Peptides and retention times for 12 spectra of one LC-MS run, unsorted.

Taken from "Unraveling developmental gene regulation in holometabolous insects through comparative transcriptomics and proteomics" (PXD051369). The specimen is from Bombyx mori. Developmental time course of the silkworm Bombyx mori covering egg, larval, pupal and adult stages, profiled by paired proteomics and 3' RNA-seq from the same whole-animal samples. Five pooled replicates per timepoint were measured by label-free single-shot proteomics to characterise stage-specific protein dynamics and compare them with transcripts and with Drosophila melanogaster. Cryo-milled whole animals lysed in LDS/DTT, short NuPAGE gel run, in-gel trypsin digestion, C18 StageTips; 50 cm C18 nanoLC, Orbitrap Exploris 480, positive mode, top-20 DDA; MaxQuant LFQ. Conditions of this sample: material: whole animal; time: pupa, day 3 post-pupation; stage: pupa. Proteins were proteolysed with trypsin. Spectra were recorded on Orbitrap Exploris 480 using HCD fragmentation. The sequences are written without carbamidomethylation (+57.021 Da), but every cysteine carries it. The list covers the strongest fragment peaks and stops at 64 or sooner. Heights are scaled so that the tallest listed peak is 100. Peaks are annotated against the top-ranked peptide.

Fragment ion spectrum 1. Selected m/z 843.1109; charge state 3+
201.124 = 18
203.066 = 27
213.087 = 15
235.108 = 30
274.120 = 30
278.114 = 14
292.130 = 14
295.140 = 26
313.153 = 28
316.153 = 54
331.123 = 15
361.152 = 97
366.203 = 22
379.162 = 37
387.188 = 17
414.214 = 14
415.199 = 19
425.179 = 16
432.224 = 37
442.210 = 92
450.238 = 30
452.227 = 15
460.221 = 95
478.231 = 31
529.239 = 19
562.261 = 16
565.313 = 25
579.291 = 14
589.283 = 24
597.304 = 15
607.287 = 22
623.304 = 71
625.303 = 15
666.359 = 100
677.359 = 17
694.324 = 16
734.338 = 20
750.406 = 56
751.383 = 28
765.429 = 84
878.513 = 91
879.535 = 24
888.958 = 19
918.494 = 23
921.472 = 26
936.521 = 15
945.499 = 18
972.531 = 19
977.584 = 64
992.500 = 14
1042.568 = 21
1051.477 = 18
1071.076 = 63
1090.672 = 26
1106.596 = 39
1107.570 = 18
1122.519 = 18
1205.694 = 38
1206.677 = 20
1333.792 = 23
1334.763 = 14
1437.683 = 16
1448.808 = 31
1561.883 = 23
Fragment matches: 203.066 (b2), 316.153 (b3), 387.188 (b4), 452.227 (y3), 565.313 (y4), 666.359 (y5), 765.429 (y6), 878.513 (y7), 936.521 (y15++), 977.584 (y8), 1042.568 (y17++), 1071.076 (y18++), 1090.672 (y9), 1106.596 (y19++), 1205.694 (y10), 1333.792 (y11), 1448.808 (y12), 1561.883 (y13)
Best hit: SDIAGPDYFLDKDIVLVTINYR - very strong
RT: 112.8 min

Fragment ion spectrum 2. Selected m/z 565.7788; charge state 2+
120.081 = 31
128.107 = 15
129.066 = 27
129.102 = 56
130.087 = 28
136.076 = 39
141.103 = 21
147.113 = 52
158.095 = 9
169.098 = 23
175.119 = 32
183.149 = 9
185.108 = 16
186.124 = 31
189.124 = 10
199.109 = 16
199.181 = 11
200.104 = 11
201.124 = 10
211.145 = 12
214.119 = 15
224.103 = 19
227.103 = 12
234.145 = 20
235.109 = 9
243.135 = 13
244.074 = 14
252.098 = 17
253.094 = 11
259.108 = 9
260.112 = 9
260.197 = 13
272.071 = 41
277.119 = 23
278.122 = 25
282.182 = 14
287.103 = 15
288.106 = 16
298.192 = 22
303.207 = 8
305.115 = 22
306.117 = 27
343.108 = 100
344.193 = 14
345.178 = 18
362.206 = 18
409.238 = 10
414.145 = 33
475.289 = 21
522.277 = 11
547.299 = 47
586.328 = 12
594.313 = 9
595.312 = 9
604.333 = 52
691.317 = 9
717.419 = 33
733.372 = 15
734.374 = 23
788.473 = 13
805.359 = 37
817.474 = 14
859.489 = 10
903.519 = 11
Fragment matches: 129.102 (y1-H2O), 130.087 (y1-NH3), 147.113 (y1), 234.145 (y2), 244.074 (a2), 272.071 (b2), 343.108 (b3), 344.193 (y3-H2O), 345.178 (y3-NH3), 362.206 (y3), 414.145 (b4), 475.289 (y4), 604.333 (y5), 717.419 (y6), 859.489 (y8)
Best hit: (pyro)-QCAAIEIQSK - very strong
RT: 63.3 min

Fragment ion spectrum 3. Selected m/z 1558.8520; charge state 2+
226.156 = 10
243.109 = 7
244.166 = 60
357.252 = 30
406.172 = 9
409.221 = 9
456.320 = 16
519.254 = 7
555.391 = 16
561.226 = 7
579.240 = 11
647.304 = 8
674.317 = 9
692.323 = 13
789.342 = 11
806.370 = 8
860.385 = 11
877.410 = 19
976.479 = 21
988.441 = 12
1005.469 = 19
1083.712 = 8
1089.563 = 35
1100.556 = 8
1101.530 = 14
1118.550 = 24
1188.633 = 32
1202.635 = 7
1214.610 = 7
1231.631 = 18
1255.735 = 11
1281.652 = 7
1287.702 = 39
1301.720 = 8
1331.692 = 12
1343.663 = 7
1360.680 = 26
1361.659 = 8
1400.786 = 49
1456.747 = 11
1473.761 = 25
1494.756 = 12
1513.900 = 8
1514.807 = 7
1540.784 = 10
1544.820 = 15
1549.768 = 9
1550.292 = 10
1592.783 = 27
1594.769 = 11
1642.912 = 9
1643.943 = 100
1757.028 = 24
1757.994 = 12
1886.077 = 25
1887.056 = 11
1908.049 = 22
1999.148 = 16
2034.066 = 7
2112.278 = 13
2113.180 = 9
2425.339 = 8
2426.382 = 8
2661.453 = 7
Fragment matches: 226.156 (y2-H2O), 244.166 (y2), 357.252 (y3), 456.320 (y4), 555.391 (y5), 561.226 (b6-H2O), 579.240 (b6), 674.317 (b7-H2O), 692.323 (b7), 789.342 (b8-NH3), 806.370 (b8), 860.385 (b9-NH3), 877.410 (b9), 988.441 (b10-NH3), 1005.469 (b10), 1100.556 (b11-H2O), 1101.530 (b11-NH3), 1118.550 (b11), 1214.610 (b12-NH3), 1231.631 (b12), 1255.735 (y12), 1281.652 (b24++), 1343.663 (b13-NH3), 1360.680 (b13), 1456.747 (b14-NH3), 1473.761 (b14), 1643.943 (y15), 1757.028 (y16), 1886.077 (y17), 1999.148 (y18)
Best hit: YGESAALNAQLIEIPYKGDQSSLIVVLPK - very strong
RT: 110.9 min

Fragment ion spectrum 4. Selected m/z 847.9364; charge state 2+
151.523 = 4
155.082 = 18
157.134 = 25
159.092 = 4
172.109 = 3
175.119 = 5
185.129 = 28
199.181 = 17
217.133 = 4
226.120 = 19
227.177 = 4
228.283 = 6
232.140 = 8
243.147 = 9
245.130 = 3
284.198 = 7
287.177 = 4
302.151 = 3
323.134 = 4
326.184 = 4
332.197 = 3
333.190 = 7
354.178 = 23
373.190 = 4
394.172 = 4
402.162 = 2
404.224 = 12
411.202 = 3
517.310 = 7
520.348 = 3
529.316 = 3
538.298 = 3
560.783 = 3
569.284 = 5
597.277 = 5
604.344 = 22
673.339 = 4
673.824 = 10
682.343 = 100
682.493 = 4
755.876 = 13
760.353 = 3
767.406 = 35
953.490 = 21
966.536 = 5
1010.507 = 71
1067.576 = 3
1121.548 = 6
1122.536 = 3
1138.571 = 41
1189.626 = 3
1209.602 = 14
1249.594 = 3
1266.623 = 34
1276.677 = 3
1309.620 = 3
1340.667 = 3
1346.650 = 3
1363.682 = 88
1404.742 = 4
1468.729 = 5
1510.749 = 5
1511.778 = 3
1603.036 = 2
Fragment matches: 155.082 (int PG), 157.134 (a2), 159.092 (immonium W), 175.119 (y1), 185.129 (b2), 217.133 (int FP-CO), 226.120 (int PGA), 232.140 (y2), 245.130 (int FP), 302.151 (int FPG), 332.197 (b3), 333.190 (y3), 354.178 (int PGAQ), 373.190 (int FPGA), 404.224 (y4), 411.202 (int PGAQG), 517.310 (y5), 560.783 (y10-H2O++), 597.277 (int PGAQGW), 604.344 (y6), 673.339 (y13-H2O++), 673.824 (y13-NH3++), 682.343 (y13++), 755.876 (y14++), 767.406 (y7), 953.490 (y8), 1010.507 (y9), 1121.548 (y10-NH3), 1138.571 (y10), 1209.602 (y11), 1249.594 (y12-NH3), 1266.623 (y12), 1346.650 (y13-NH3), 1363.682 (y13), 1510.749 (y14)
Best hit: ALFPGAQGWYSLATGR - very strong
RT: 108.3 min

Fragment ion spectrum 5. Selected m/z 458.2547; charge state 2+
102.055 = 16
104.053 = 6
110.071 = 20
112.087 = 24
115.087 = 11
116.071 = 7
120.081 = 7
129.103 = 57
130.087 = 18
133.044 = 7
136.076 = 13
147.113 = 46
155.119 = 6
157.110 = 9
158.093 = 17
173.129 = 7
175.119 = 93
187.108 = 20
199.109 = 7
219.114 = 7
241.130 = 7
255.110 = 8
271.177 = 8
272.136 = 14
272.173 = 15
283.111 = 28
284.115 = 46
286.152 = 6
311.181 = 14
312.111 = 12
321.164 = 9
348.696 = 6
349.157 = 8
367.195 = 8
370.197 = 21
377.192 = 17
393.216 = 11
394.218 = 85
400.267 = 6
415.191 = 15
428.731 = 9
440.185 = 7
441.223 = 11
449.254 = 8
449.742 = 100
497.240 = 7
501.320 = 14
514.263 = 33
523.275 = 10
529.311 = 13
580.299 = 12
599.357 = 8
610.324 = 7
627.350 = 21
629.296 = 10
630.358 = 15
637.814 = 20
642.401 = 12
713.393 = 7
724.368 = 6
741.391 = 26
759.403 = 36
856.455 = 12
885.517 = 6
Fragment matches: 102.055 (immonium E), 112.087 (immonium R-NH3), 157.110 (y1-H2O), 158.093 (y1-NH3), 175.119 (y1), 272.136 (y2-NH3), 286.152 (b2), 415.191 (b3), 449.254 (p-H2O++), 449.742 (p-NH3++), 497.240 (b4-NH3), 501.320 (y4), 514.263 (b4), 599.357 (a5), 610.324 (b5-NH3), 627.350 (b5), 630.358 (y5), 713.393 (a6), 724.368 (b6-NH3), 741.391 (b6), 759.403 (y6)
Best hit: REEVLNR - very strong
RT: 23.2 min

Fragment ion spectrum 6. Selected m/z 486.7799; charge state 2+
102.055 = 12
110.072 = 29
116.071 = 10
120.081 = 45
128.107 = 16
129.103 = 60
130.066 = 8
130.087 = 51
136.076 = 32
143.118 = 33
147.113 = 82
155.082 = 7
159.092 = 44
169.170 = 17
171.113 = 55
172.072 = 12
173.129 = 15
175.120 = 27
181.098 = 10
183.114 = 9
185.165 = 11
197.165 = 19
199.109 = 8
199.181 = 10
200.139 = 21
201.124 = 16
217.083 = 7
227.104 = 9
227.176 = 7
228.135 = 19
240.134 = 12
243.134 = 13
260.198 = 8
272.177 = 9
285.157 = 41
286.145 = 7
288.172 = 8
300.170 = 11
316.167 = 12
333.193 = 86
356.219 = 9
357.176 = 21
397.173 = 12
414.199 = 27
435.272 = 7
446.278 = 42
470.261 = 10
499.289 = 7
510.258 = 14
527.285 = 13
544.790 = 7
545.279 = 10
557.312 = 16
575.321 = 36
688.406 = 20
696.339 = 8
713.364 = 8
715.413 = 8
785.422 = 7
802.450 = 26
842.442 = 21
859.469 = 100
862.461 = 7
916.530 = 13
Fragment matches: 102.055 (immonium E), 129.103 (y1-H2O), 130.087 (y1-NH3), 143.118 (a2), 147.113 (y1), 159.092 (immonium W), 171.113 (b2), 172.072 (int GN), 200.139 (int NI-CO), 228.135 (int NI), 243.134 (int IE), 272.177 (int LW-CO), 285.157 (b3), 300.170 (int LW), 316.167 (y2-NH3), 333.193 (y2), 356.219 (int IEL), 357.176 (int NIE), 414.199 (int GNIE), 446.278 (y3), 470.261 (int NIEL), 499.289 (a5), 510.258 (b5-NH3), 527.285 (b5), 557.312 (y4-H2O), 575.321 (y4), 688.406 (y5), 785.422 (y6-NH3), 802.450 (y6), 842.442 (y7-NH3), 859.469 (y7)
Best hit: LGNIELWK - very strong
RT: 83.0 min

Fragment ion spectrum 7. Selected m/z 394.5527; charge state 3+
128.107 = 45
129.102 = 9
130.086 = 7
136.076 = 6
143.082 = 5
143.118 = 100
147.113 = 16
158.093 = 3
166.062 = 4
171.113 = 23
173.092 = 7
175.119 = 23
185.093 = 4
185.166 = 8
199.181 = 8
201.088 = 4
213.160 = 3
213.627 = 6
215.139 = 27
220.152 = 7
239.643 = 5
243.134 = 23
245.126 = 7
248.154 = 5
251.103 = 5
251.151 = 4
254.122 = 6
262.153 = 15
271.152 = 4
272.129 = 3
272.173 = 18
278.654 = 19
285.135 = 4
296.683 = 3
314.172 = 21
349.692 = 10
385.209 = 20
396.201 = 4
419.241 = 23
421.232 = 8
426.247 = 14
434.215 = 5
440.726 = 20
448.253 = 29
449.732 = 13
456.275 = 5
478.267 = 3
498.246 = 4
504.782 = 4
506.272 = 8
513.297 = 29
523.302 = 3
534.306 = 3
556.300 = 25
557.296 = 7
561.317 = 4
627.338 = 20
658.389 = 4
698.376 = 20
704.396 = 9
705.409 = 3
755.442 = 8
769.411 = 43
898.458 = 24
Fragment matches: 143.082 (int AA), 143.118 (a2), 158.093 (y1-NH3), 171.113 (b2), 173.092 (int EA-CO), 175.119 (y1), 185.166 (int VI-CO), 201.088 (int EA), 213.160 (int VI), 215.139 (int IE-CO), 243.134 (int IE), 272.173 (y2), 278.654 (y4++), 285.135 (int HF), 314.172 (y5++), 349.692 (y6++), 385.209 (y7++), 419.241 (y3), 440.726 (y8-H2O++), 449.732 (y8++), 506.272 (y9++), 556.300 (y4), 627.338 (y5), 698.376 (y6), 769.411 (y7), 898.458 (y8)
Best hit: AVIEAAAHFPR - very strong
RT: 59.0 min

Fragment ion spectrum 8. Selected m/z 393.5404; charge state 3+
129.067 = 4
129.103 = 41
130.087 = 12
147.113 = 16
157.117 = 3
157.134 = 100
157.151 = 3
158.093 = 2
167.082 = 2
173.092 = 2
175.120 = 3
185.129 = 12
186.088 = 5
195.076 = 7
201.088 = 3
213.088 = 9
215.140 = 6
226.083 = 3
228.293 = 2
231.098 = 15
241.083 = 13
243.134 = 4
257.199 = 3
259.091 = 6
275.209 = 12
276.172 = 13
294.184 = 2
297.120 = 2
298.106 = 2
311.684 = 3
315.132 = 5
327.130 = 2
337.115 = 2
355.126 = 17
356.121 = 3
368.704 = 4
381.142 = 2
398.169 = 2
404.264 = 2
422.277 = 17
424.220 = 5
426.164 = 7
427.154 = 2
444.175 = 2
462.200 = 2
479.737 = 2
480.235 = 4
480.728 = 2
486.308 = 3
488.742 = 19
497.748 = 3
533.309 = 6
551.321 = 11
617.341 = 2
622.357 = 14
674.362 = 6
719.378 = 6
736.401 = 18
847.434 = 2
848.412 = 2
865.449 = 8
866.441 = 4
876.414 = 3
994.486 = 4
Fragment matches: 129.103 (y1-H2O), 130.087 (y1-NH3), 147.113 (y1), 157.134 (a2), 158.093 (int NA-CO), 173.092 (int AE-CO), 185.129 (b2), 186.088 (int NA), 201.088 (int AE), 215.140 (int IE-CO), 231.098 (int EE-CO), 241.083 (int EE-H2O), 243.134 (int IE), 257.199 (y2-H2O), 259.091 (int EE), 275.209 (y2), 276.172 (int FK), 297.120 (int ENA-H2O), 311.684 (y5++), 315.132 (int ENA), 368.704 (y6++), 404.264 (y3-H2O), 422.277 (y3), 424.220 (y7-H2O++), 444.175 (int EENA), 462.200 (int NAEF), 488.742 (y8-H2O++), 497.748 (y8++), 533.309 (y4-H2O), 551.321 (y4), 622.357 (y5), 719.378 (y6-NH3), 736.401 (y6), 847.434 (y7-H2O), 848.412 (y7-NH3), 865.449 (y7), 994.486 (y8)
Best hit: AIEENAEFKK - very strong
RT: 33.7 min

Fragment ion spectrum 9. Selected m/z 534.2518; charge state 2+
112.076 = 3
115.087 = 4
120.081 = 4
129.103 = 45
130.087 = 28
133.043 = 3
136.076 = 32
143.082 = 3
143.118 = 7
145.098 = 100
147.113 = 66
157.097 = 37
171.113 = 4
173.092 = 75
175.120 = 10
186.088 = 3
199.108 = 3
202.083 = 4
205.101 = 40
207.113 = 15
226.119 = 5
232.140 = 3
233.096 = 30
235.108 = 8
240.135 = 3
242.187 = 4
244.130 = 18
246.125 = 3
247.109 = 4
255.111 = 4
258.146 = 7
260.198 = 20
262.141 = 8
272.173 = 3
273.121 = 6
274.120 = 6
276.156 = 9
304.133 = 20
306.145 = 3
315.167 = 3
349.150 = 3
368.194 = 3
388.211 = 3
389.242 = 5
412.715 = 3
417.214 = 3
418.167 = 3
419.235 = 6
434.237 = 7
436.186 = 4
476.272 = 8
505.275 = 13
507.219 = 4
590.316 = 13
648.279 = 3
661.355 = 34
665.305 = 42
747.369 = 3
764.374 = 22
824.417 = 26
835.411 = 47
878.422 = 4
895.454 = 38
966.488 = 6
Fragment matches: 133.043 (immonium C(cam)), 175.120 (y1), 205.101 (a2), 232.140 (y2), 233.096 (b2), 304.133 (b3), 417.214 (y4-NH3), 434.237 (y4), 505.275 (y5), 648.279 (y6-NH3), 665.305 (y6), 764.374 (y7), 835.411 (y8)
Best hit: TMAVCATTGR - very strong
Probable second peptide in the scan: TAAYANSIEK, 2+, precursor 534.27. Ions: 147.113 (y1), 173.092 (b2), 244.130 (b3), 276.156 (y2), 389.242 (y3), 476.272 (y4), 590.316 (y5), 661.355 (y6), 824.417 (y7), 895.454 (y8), 966.488 (y9)
RT: 36.5 min

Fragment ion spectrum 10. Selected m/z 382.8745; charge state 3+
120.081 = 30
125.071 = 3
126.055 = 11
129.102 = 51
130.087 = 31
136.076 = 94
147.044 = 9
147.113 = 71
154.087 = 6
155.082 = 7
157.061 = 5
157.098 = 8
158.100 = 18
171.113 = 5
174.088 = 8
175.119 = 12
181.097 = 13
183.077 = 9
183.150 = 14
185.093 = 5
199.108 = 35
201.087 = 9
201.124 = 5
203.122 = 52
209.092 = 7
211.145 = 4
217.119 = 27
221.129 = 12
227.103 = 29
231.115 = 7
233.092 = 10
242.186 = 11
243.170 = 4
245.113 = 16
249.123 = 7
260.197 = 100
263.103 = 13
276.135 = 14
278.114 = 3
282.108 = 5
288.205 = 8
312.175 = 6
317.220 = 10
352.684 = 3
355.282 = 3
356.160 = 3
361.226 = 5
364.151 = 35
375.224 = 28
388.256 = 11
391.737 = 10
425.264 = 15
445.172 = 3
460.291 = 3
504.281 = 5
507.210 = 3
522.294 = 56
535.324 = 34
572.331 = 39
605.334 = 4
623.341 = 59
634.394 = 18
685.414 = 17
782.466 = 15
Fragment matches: 120.081 (immonium F), 136.076 (immonium Y), 175.119 (y1), 278.114 (b2), 288.205 (y2), 391.737 (y6++), 425.264 (y3), 445.172 (b4-NH3), 572.331 (y4), 685.414 (y5), 782.466 (y6)
Best hit: YNSPIFHLR - very strong
Probable second peptide in the scan: MVFAGLK, 2+, precursor 383.22. Ions: 147.113 (y1), 231.115 (b2), 260.197 (y2), 317.220 (y3), 388.256 (y4), 535.324 (y5), 634.394 (y6)
RT: 67.3 min

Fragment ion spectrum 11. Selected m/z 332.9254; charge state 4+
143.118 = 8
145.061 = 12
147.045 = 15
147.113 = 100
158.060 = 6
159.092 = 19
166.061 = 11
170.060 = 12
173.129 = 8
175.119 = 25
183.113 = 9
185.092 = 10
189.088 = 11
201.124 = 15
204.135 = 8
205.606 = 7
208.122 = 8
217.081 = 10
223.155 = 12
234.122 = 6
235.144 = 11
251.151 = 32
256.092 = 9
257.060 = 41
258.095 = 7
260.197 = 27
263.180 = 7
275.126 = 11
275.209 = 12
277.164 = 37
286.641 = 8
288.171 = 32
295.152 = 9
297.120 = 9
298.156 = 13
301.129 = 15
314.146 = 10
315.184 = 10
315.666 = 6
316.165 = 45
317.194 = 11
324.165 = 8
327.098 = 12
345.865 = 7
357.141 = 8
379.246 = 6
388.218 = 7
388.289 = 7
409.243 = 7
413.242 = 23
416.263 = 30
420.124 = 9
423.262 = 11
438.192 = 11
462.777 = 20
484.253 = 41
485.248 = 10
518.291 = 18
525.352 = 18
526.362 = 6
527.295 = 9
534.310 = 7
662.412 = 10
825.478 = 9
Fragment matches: 147.113 (y1), 258.095 (b3-H2O), 263.180 (y4++), 275.209 (y2), 379.246 (int HLK), 388.289 (y3), 413.242 (y6++), 438.192 (int YHH), 462.777 (y7++), 518.291 (y8-H2O++), 525.352 (y4), 527.295 (y8++), 662.412 (y5), 825.478 (y6)
Best hit: MGSEVYHHLKK - very strong
RT: 27.6 min

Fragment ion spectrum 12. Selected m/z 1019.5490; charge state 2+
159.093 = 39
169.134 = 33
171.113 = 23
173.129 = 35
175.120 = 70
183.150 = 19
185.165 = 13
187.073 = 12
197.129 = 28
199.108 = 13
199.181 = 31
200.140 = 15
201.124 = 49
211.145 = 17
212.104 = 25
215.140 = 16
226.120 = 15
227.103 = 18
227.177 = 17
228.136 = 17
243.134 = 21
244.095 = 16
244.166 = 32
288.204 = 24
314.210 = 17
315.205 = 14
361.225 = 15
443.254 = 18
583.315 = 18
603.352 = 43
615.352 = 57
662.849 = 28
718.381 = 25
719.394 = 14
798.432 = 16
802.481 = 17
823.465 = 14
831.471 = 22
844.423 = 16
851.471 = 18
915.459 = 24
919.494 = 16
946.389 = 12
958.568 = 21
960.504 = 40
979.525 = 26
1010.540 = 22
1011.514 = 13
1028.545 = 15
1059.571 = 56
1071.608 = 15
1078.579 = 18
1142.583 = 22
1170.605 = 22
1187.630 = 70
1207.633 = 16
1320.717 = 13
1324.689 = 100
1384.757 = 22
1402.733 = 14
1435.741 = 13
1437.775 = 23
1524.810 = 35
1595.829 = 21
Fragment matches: 173.129 (a2), 175.120 (y1), 199.181 (int LL-CO), 200.140 (int QV-CO), 201.124 (b2), 215.140 (int LE-CO), 227.177 (int LL), 228.136 (int QV), 243.134 (int LE), 314.210 (b3), 361.225 (y3), 443.254 (b4), 583.315 (b6-H2O), 603.352 (y5), 662.849 (y11++), 718.381 (y6), 719.394 (y12++), 798.432 (y14++), 831.471 (y7), 851.471 (b8), 919.494 (y16++), 960.504 (y8), 979.525 (b9), 1010.540 (p-H2O++), 1059.571 (y9), 1078.579 (b10), 1170.605 (y10-NH3), 1187.630 (y10), 1207.633 (b11), 1320.717 (b12), 1324.689 (y11), 1435.741 (b13), 1437.775 (y12), 1524.810 (y13), 1595.829 (y14)
Best hit: SLLEASLHQVEIDLESVR - very strong
RT: 113.9 min